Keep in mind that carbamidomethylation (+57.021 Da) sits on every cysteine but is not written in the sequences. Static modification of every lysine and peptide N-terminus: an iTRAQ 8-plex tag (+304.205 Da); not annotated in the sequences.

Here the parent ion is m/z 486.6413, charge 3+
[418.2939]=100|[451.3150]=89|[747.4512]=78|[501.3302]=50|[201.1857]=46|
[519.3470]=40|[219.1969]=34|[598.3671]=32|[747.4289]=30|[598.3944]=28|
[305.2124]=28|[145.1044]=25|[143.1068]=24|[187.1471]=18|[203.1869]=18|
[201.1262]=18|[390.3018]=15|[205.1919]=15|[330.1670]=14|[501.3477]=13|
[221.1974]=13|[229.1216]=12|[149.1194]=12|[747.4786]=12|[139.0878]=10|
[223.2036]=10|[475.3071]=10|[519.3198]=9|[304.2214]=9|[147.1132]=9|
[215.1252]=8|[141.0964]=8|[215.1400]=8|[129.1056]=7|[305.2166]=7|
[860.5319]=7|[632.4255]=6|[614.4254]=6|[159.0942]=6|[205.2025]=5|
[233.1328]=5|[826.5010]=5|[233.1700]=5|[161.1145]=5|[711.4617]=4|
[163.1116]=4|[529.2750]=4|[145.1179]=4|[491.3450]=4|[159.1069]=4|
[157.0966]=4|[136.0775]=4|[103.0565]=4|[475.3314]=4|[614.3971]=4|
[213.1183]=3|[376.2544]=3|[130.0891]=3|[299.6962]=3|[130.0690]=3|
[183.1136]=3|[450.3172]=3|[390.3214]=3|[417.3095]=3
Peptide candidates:
  ITIDLFK (99%)
Mods: only the fixed ones; Theoretical neutral mass: 1456.9115 Da; Mass error: -6.4 ppm; Intensity explained: 49%; Bond coverage: 6 of 6; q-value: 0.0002; Protein match: Serpin domain-containing protein (SERPIND1, A0ABI8AET7); Location: 429-435; Taxon: Felis catus; Residues the ladder does not order: none
Assigned peaks: 215.1400 internal-TI; 299.6962 y2^2; 305.2124 tag ion; 330.1670 internal-TID; 390.3018 a1; 418.2939 b1; 451.3150 y1; 491.3450 a2; 501.3302 b2-H2O; 519.3470 b2; 598.3944 y2; 614.4254 b3-H2O; 632.4255 b3; 711.4617 y3; 747.4512 b4; 826.5010 y4; 860.5319 b5

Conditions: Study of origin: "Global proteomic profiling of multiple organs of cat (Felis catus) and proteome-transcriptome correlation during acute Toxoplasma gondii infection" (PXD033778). Sample organism: Felis catus. Recorded for this sample: time: 7 days post-infection. Proteolytic enzyme: trypsin. Acquisition instrument: TripleTOF 5600.